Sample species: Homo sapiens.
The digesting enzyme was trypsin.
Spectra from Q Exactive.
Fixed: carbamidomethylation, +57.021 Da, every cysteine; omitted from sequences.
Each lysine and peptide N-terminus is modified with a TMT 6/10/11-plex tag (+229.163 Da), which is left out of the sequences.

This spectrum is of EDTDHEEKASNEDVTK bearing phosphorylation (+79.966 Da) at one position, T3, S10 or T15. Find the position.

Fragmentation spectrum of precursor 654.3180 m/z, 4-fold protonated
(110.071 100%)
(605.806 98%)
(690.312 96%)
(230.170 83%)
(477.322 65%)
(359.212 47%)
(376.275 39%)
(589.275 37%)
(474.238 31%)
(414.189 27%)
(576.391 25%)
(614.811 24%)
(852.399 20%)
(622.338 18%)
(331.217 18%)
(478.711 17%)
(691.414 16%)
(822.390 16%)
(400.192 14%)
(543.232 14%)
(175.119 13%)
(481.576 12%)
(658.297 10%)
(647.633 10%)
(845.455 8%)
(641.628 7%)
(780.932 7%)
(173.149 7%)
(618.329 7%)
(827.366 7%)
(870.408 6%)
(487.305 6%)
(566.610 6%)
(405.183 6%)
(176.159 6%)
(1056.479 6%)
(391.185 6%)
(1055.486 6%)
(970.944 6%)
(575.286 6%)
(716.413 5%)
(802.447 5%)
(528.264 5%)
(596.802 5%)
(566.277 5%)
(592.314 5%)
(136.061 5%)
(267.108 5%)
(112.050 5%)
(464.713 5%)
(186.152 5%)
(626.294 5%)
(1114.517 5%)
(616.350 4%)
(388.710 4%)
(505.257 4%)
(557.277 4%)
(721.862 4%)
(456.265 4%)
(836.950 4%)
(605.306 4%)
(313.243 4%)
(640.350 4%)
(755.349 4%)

Site: S10. Peptide: EDTDHEEKAS[Phospho]NEDVTK. y_2 at 477.322, y_3 at 576.391 and y_4 at 691.414: consistent with S10, not with T15. ion(s): b_5++ at 414.189, b_6++ at 478.711 and b_4 at 690.312 | fits: S10 | does not fit: T3.

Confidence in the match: 99%
Ions assigned: 376.275 = y_1 | 477.322 = y_2 | 576.391 = y_3 | 691.414 = y_4 | 359.212 = b_1 | 474.238 = b_2 | 575.286 = b_3 | 690.312 = b_4 | 827.366 = b_5 | 414.189 = b_5++ | 478.711 = b_6++ | 543.232 = b_7++ | 721.862 = b_8++ | 481.576 = b_8+++ | 505.257 = b_9+++ | 802.447 = y_5-H2O | 716.413 = y_9-H3PO4++ | 780.932 = y_10-H3PO4++ | 845.455 = y_11-H3PO4++ | 557.277 = b_3-H2O | 405.183 = b_5-H2O++ | 970.944 = b_13-H3PO4++ | 331.217 = a_1 | 267.108 = int HE | 487.305 = int EK | 616.350 = int EEK | 110.071 = Imm-H | 230.170 = whole tag